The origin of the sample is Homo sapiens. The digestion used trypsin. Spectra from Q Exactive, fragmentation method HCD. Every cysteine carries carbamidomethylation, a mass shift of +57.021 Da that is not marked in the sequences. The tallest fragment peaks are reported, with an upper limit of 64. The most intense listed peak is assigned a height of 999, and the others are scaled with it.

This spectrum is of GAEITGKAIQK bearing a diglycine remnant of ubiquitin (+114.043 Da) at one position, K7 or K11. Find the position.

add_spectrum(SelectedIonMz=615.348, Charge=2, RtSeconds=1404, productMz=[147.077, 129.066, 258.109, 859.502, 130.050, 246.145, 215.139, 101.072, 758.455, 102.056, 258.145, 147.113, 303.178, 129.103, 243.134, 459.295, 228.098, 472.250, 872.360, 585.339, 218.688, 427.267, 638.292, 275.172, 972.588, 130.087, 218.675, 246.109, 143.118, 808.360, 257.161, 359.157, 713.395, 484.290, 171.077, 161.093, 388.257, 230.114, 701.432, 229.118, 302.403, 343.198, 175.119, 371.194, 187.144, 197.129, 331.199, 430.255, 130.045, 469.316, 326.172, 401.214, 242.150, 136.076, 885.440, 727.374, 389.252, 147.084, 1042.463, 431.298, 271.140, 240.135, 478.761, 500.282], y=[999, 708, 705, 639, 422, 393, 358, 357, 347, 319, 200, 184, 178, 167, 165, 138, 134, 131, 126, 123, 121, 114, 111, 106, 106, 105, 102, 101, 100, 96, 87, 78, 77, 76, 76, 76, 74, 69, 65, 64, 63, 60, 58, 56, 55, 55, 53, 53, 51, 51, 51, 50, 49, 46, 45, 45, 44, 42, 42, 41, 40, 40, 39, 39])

The modification is assigned to K7: GAEITGK(gg)AIQK. Checked against y1 at 147.113, y2 at 275.172 and y4 at 459.295: K7 fits, no fit for K11.

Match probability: 99%
Fragment annotation:
- a2, 101.072
- imm E, 102.056
- b2, 129.066
- y1-H2O, 129.103
- y1-NH3, 130.087
- y1, 147.113
- internal IT-CO, 187.144
- internal IT-H2O, 197.129
- internal IT, 215.139
- a3, 230.114
- internal IQ, 242.150
- internal EI, 243.134
- y2-H2O, 257.161
- b3, 258.109
- y2-NH3, 258.145
- y2, 275.172
- a4, 343.198
- b4, 371.194
- y3, 388.257
- internal TGK(gg), 401.214
- internal K(gg)AI, 427.267
- y7++, 430.255
- y4, 459.295
- internal TGK(gg)A, 472.250
- internal GK(gg)AI, 484.290
- y5, 701.432
- y6, 758.455
- y7, 859.502
- y8, 972.588